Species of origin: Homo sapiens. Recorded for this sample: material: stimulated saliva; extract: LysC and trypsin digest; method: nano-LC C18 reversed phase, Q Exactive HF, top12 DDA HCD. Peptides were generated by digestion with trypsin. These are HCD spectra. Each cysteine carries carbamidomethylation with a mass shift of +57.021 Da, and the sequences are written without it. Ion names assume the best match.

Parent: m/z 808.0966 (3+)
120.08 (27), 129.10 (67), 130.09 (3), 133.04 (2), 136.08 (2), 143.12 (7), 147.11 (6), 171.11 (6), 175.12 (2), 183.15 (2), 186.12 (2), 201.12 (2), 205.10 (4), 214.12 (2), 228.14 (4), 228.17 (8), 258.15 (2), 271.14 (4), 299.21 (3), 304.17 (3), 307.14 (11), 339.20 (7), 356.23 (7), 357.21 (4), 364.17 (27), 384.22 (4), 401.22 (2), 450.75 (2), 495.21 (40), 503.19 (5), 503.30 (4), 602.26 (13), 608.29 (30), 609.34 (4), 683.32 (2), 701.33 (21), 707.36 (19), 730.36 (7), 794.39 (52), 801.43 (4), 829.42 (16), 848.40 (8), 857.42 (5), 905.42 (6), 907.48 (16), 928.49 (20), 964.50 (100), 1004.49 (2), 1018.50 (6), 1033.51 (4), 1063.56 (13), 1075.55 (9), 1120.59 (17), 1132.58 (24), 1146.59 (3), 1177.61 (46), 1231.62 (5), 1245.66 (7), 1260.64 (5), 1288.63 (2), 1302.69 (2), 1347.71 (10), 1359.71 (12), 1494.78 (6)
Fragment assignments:
y1 147.11
y2 307.14
y3 364.17
y4 495.21
y5 608.29
y6 707.36
y7 794.39
y8 907.48
y9 964.50
y10 1063.56
y11 1120.59
y12 1177.61
y14 1347.71
y15 1494.78
b2 228.17
b7 730.36
b8 829.42
b9 928.49
b10 1075.55
b11 1132.58
b12 1245.66
b13 1302.69
b14 1359.71
y1-H2O 129.10
y1-NH3 130.09
a8 801.43
internal GL-CO 143.12
internal GL 171.11
internal LS 201.12
internal FG 205.10
internal GGV 214.12
internal GLG 228.14
internal GLS 258.15
internal GGVG 271.14
internal VFG 304.17
internal VGLS 357.21
internal VIMG 401.22
internal PGSTC 503.19
internal PGSTCV 602.26
F immonium 120.08
C(cam) immonium 133.04
Peptide candidates:
1. VKPGSTCVVFGLGGVGLSVIMGCK | 99%
Modified residues: only the fixed ones
Formula: C106H180N28O30S3
Calculated monoisotopic mass: 2421.2582 Da
Precursor error: +4.0 ppm
Protein's organism: Homo sapiens
Precursor neutral mass: 2421.268 Da
Stretches of unproven order: V1-K2, P3-C7